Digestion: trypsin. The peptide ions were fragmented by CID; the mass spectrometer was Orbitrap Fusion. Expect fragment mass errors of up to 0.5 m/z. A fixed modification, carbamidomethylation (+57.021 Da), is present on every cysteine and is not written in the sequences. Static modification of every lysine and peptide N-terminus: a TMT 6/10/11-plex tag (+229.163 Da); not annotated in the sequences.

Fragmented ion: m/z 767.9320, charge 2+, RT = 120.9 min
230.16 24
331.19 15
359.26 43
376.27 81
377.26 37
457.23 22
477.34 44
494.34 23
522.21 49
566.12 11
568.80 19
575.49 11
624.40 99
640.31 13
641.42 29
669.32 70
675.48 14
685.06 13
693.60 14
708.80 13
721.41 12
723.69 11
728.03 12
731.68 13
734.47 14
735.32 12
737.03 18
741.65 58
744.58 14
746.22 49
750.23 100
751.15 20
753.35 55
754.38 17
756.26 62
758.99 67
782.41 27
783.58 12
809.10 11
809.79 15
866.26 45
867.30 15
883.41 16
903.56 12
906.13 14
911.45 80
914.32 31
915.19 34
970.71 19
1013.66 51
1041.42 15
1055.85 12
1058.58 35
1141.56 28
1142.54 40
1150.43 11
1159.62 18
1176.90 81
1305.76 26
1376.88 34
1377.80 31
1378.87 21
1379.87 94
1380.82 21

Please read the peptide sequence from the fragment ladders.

Given a precursor m/z of 767.9320 and a charge of 2+, the neutral mass equals 1533.849 Da.

The y series is read from the C-terminus and starts from water plus a proton (19.018):
y1 376.27: +357.25 = K(+229.16)
y2 477.34: +101.07 = T
y3 624.40: +147.06 = F
y4 753.35: +128.95 = E
y6 1013.66: +260.31 = maybe E + M, or F + L/I, or L/I + M(+15.99), or P + Y; order not shown
Going from the last y ion to the whole peptide (MH+): 521.20 = maybe E + Y, after taking off the terminal +229.16; order not shown

The b series goes from the N-terminus, and its starting value is a proton (1.007):
b1 359.26: +358.25 = E with the terminal +229.16
b2 522.21: +162.95 = Y
b3 669.32: +147.11 = F
b4 782.41: +113.09 = L/I
b5 911.45: +129.04 = E
b6 1058.58: +147.13 = F
b7 1159.62: +101.04 = T
Last b ion to MH+ minus water: 357.23 = K(+229.16)

The matching peptide is EYFLEFTK; 1533.848 Da is its calculated mass. These steps cannot tell L from I.

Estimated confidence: almost certain
Explained peaks:
376.27,y1+
477.34,y2+
624.40,y3+
753.35,y4+
1013.66,y6+
359.26,b1+
522.21,b2+
669.32,b3+
782.41,b4+
911.45,b5+
1058.58,b6+
1159.62,b7+
1141.56,b7-H2O+
331.19,a1+
494.34,a2+
641.42,a3+
758.99,prec-H2O++
754.38,y4+ isotope
783.58,b4+ isotope